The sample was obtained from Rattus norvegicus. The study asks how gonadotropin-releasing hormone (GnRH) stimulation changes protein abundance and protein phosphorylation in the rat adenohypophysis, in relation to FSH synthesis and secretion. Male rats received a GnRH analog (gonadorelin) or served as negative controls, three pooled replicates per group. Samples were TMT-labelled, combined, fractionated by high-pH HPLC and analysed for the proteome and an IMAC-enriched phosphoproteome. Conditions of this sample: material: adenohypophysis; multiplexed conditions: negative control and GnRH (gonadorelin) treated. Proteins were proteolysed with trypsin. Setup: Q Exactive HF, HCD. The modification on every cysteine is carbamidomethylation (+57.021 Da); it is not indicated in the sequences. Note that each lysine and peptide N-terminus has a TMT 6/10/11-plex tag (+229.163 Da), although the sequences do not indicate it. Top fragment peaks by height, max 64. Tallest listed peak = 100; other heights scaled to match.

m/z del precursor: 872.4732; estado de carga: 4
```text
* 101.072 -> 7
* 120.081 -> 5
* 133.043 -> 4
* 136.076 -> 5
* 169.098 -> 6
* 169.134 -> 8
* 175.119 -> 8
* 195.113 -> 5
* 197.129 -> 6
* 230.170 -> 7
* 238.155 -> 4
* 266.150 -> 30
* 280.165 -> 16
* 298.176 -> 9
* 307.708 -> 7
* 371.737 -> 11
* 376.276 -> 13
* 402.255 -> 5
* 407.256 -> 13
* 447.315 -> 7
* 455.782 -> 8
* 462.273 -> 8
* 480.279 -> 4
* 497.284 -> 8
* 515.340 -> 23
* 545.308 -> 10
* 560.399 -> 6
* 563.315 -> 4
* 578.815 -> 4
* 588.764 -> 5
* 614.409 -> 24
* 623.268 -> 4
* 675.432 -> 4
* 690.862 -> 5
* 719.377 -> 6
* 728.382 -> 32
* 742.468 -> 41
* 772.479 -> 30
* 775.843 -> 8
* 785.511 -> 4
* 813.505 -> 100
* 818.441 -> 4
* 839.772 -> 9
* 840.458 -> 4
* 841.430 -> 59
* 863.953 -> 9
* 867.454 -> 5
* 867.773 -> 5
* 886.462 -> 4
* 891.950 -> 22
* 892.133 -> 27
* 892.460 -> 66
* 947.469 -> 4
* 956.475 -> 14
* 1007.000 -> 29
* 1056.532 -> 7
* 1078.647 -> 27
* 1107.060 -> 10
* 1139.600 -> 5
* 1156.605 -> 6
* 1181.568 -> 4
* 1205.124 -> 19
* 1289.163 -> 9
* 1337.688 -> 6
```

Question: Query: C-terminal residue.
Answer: Arginine (R)

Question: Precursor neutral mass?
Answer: 3485.864 Da. Working: subtract the proton mass 1.00728 from the m/z, then multiply by 4.

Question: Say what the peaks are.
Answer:
- 175.12: y1
- 497.28: y5
- 578.82: y11^2
- 728.38: y14^2
- 841.43: y16^2
- 891.95: y17^2
- 956.48: y18^2
- 1007.00: y19^2
- 1056.53: y20^2
- 1107.06: y21^2
- 1205.12: y23^2
- 1289.16: y25^2
- 1337.69: y26^2
- 892.13: y26^3
- 402.26: b2
- 515.34: b3
- 614.41: b4
- 742.47: b5
- 813.51: b6
- 1078.65: b9
- 1139.60: y11-17
- 719.38: y14-18^2
- 947.47: y18-18^2
- 785.51: a6
- 169.10: AP internal
- 169.13: PV-28 internal
- 195.11: PP internal
- 197.13: PV internal
- 266.15: APP internal
- 280.17: PVT-18 internal
- 298.18: PVT internal
- 462.27: PPAPV internal
- 101.07: imm. Q
- 136.08: imm. Y
- 230.17: whole tag
- 892.46: y26^3 M+1

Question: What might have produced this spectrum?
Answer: TALVQAPPAPVTVTETPEPAMPSGVYRPPGAR
Certainty: 99%
Runners-up: nothing close

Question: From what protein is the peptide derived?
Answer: Protein CDV3 homolog (Cdv3, Q5XIM5), residues 167 to 198 (shared; other genes: 1).

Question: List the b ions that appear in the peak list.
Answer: b2, b3, b4, b5, b6 and b9.

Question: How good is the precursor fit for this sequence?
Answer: The m/z should be 872.4709 in theory, so the error is +2.7 ppm.

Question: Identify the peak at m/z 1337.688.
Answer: m/z 1337.688 represents y26^2, namely the last 26 residues (PPAPVTVTETPEPAMPSGVYRPPGAR), charge 2+.